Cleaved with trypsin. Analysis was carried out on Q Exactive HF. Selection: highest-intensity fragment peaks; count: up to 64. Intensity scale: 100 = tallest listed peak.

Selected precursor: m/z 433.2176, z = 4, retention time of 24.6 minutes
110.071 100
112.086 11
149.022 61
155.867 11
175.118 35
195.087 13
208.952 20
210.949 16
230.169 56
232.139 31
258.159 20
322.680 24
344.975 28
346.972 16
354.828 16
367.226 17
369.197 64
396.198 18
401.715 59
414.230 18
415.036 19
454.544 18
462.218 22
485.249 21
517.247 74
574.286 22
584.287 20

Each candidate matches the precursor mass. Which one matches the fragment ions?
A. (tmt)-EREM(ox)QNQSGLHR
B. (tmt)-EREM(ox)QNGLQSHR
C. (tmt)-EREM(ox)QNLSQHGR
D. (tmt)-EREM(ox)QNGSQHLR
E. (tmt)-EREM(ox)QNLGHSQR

Candidate C. For the b and y ions, the match counts are 5 for A, 5 for B, 8 for C, 5 for D and 6 for E.

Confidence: 0.99
Fragment annotation: imm. H = 110.071 | imm. R-NH3 = 112.086 | y1 = 175.118 | internal-HG = 195.087 | intact tag = 230.169 | y2 = 232.139 | b2++ = 258.159 | b3++ = 322.680 | y3 = 369.197 | b4++ = 396.198 | b6++ = 517.247 | y5 = 584.287